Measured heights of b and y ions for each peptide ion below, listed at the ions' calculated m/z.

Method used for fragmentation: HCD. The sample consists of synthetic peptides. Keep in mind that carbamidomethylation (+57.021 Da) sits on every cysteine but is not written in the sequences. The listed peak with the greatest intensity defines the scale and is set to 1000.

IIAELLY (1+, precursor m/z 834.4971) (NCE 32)
182.081   20 = y1
227.175   380 = b2
295.165   80 = y2
298.213   230 = b3
427.255   1000 = b4
540.339   280 = b5
653.423   20 = b6

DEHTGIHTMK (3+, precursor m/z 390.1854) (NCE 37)
147.113   1000 = y1
245.077   70 = b2
258.634   190 = y4++
278.153   390 = y2
343.686   30 = y6++
379.201   360 = y3
382.136   310 = b3
395.678   130 = b7++
483.183   130 = b4
516.260   230 = y4
540.205   390 = b5
653.289   280 = b6
686.365   70 = y6
787.413   50 = y7
790.348   30 = b7

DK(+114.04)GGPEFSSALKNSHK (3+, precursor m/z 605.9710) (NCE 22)
147.113   30 = y1
358.172   190 = b2
415.194   30 = b3
472.215   10 = b4
485.247   30 = y4
486.267   10 = y9++
559.801   20 = y10++
613.342   20 = y5
666.333   10 = b12++
672.849   60 = y12++
698.310   10 = b6
701.360   110 = y13++
726.426   20 = y6
729.870   1000 = y14++
835.400   50 = b15++
850.939   20 = y15++

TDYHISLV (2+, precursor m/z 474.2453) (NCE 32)
118.086   1000 = y1
217.082   190 = b2
231.170   220 = y2
359.164   80 = b6++
517.204   730 = b4
630.288   470 = b5
717.320   740 = b6
731.409   80 = y6
830.404   100 = b7
846.436   50 = y7

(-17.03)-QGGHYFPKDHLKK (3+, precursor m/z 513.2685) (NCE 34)
147.113   540 = y1
169.061   40 = b2
263.179   130 = y4++
275.208   220 = y2
320.692   70 = y5++
363.141   1000 = b4
384.740   20 = y6++
388.292   130 = y3
433.266   290 = y7++
449.714   10 = b8++
506.801   120 = y8++
525.351   190 = y4
526.204   830 = b5
575.757   270 = b10++
588.332   70 = y9++
632.299   260 = b11++
640.378   240 = y5
673.273   600 = b6
696.346   170 = b12++
768.473   80 = y6
770.326   20 = b7
865.525   110 = y7
898.421   20 = b8
1013.448   40 = b9
1150.506   30 = b10
1263.591   20 = b11

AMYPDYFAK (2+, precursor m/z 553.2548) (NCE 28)
147.113   10 = y1
203.085   340 = b2
218.150   20 = y2
365.218   40 = y3
366.148   50 = b3
370.684   160 = y6++
452.216   370 = y7++
528.282   90 = y4
643.309   70 = y5
740.361   1000 = y6
903.425   550 = y7
1034.465   20 = y8

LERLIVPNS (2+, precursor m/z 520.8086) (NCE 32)
106.050   60 = y1
220.093   90 = y2
313.205   20 = b5++
317.146   560 = y3
362.739   10 = b6++
399.235   40 = b3
411.266   30 = b7++
416.214   50 = y4
512.319   60 = b4
625.403   330 = b5
724.472   1000 = b6
798.483   10 = y7
935.567   30 = b8

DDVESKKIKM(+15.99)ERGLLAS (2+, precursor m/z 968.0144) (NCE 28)
330.130   200 = b3
738.932   400 = y13++
802.394   200 = b7
803.453   200 = y14++
823.433   100 = b14++
852.987   600 = y15++
879.975   300 = b15++
892.456   200 = y8
910.501   600 = y16++
915.478   1000 = b8
1020.551   200 = y9
1133.635   200 = y10
1261.730   200 = y11

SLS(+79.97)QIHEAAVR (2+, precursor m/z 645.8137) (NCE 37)
175.119   260 = y1
201.123   40 = b2
274.187   30 = y2
341.685   260 = y6++
345.224   70 = y3
416.262   330 = y4
545.304   450 = y5
682.363   1000 = y6
795.447   420 = y7
923.506   220 = y8

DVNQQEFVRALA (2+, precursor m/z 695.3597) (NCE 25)
203.139   200 = y2
215.103   400 = b2
274.176   70 = y3
329.146   280 = b3
430.277   970 = y4
457.204   260 = b4
467.261   10 = y8++
529.346   330 = y5
531.291   80 = y9++
558.775   940 = b9++
585.263   220 = b5
588.312   270 = y10++
594.294   1000 = b10++
676.414   490 = y6
714.305   150 = b6
805.457   570 = y7
861.374   100 = b7
933.515   560 = y8
960.442   90 = b8
1061.574   180 = y9
1116.543   120 = b9
1175.617   160 = y10
1187.580   290 = b10

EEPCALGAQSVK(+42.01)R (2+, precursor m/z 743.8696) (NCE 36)
175.119   90 = y1
259.092   60 = b2
345.224   40 = y2
444.293   30 = y3
531.325   130 = y4
587.213   20 = b5
614.827   160 = y11++
659.383   140 = y5
730.421   170 = y6
787.442   1000 = y7
900.526   480 = y8
971.563   480 = y9
1131.594   250 = y10
1228.647   210 = y11

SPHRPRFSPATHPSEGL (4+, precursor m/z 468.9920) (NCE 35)
132.102   320 = y1
185.092   160 = b2
189.123   120 = y2
322.151   10 = b3
366.207   20 = b6++
412.220   10 = b11+++
457.906   110 = b12+++
478.252   20 = b4
483.257   50 = b8++
502.251   20 = y5
519.267   170 = b14+++
562.282   50 = b15+++
567.302   80 = b10++
581.289   180 = b16+++
617.826   460 = b11++
686.355   1000 = b12++

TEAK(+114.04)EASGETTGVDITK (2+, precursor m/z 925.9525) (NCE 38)
147.113   320 = y1
231.098   1000 = b2
248.160   800 = y2
302.135   270 = b3
361.245   370 = y3
476.271   970 = y4
509.228   80 = b9++
544.273   170 = b4
575.340   200 = y5
632.361   550 = y6
673.315   140 = b5
733.409   340 = y7
834.457   350 = y8
888.406   70 = b8
1020.521   460 = y10
1107.553   620 = y11
1178.590   900 = y12
1307.633   460 = y13